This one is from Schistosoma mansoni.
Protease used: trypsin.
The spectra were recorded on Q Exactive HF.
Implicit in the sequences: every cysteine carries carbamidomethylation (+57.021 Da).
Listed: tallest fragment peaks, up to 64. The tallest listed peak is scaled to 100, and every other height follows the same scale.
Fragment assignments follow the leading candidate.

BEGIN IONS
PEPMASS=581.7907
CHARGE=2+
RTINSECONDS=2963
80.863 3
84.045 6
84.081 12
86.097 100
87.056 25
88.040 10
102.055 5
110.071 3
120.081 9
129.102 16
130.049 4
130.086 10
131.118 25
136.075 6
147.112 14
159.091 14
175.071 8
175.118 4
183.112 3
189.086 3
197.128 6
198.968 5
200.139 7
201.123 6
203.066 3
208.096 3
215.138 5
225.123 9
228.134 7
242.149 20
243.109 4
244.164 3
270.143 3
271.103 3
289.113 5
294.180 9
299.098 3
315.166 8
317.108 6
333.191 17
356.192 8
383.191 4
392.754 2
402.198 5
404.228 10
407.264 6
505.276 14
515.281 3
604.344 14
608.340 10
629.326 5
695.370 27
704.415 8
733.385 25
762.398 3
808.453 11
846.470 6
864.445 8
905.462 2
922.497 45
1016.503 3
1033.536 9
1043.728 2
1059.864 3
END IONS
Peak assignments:
mz,ion
86.097,imm(L/I)
733.385,y6
87.056,imm(N)
333.191,y2
129.102,y1-H2O
159.091,imm(W)
505.276,y4
604.344,y5
147.112,y1
84.081,imm(K-NH3)
404.228,y3
130.086,y1-NH3
88.040,a1
175.071,a2
315.166,internal SNL
200.139,internal NL-CO
228.134,internal NL
317.108,b3
201.123,internal VT
84.045,imm(E-H2O)
846.470,y7
289.113,a3
102.055,imm(E)
203.066,b2
183.112,internal VT-H2O
299.098,b3-H2O
Assignment: DSNLEVTAWK
Estimated confidence: secure, 99%
Theoretical neutral mass: 1161.5666 Da
Precursor mass error: +0.2 ppm
Share of listed intensity explained: 55%
Cleavages seen: 8 of 9
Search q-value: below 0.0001
Protein: Galectin domain-containing protein (A0A3Q0KNB5)
Protein positions: 214-223
Taxon: Schistosoma mansoni
Order not shown by the fragments: D1-S2
Likely co-fragmented peptide: LQNLSSNLFK [z=2] - b2 242.149, y2 294.180, b3 356.192, y3 407.264, y5 608.340, y6 695.370, y7 808.453, y8 922.497